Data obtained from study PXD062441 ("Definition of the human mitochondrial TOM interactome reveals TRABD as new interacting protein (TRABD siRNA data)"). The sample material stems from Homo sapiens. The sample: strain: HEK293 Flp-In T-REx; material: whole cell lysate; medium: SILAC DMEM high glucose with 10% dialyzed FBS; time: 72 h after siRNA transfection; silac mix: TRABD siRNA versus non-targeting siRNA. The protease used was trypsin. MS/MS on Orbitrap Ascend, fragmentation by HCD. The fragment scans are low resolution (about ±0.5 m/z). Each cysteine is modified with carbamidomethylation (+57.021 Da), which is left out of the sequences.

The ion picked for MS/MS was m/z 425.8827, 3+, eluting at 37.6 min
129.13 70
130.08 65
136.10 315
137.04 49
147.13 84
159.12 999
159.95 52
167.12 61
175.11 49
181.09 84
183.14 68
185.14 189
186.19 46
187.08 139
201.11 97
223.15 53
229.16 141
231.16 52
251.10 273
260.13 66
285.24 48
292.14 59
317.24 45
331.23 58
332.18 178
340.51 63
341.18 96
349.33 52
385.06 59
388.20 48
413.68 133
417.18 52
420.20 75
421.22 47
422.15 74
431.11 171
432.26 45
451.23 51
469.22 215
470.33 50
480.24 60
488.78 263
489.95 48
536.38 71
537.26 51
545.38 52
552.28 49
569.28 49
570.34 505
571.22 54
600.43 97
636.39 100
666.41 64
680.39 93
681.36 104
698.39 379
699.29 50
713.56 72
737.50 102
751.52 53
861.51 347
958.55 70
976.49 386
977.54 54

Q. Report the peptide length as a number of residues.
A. A total of 10 residues.

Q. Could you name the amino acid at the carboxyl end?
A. R, that is, arginine.

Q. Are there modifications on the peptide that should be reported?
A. Yep: a heavy SILAC label on R10.

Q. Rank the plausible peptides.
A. SVIDYQTHFR[Label:13C(6)15N(4)]
Conf.: 99%

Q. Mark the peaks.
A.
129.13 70 none
130.08 65 none
136.10 315 immonium Y
137.04 49 none
147.13 84 none
159.12 999 a2
159.95 52 none
167.12 61 none
175.11 49 none
181.09 84 none
183.14 68 none
185.14 189 y1
186.19 46 none
187.08 139 b2
201.11 97 none
223.15 53 none
229.16 141 none
231.16 52 none
251.10 273 none
260.13 66 none
285.24 48 none
292.14 59 none
317.24 45 none
331.23 58 none
332.18 178 y2
340.51 63 none
341.18 96 none
349.33 52 none
385.06 59 none
388.20 48 none
413.68 133 none
417.18 52 none
420.20 75 none
421.22 47 none
422.15 74 none
431.11 171 y6^2+
432.26 45 none
451.23 51 y3-H2O
469.22 215 y3
470.33 50 y3 iso1
480.24 60 none
488.78 263 y7^2+
489.95 48 none
536.38 71 none
537.26 51 none
545.38 52 y8^2+
552.28 49 y4-H2O
569.28 49 none
570.34 505 y4
571.22 54 y4 iso1
600.43 97 none
636.39 100 none
666.41 64 none
680.39 93 y5-H2O
681.36 104 y5-NH3
698.39 379 y5
699.29 50 y5 iso1
713.56 72 none
737.50 102 none
751.52 53 none
861.51 347 y6
958.55 70 none
976.49 386 y7
977.54 54 y7 iso1

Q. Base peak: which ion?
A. The m/z 159.12 peak is a2, meaning the first 2 residues (SV), charge 1+, minus CO.

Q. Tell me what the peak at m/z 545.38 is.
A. The ion observed at m/z 545.38 is y8^2+. It represents the last 8 residues (IDYQTHFR), charge 2+.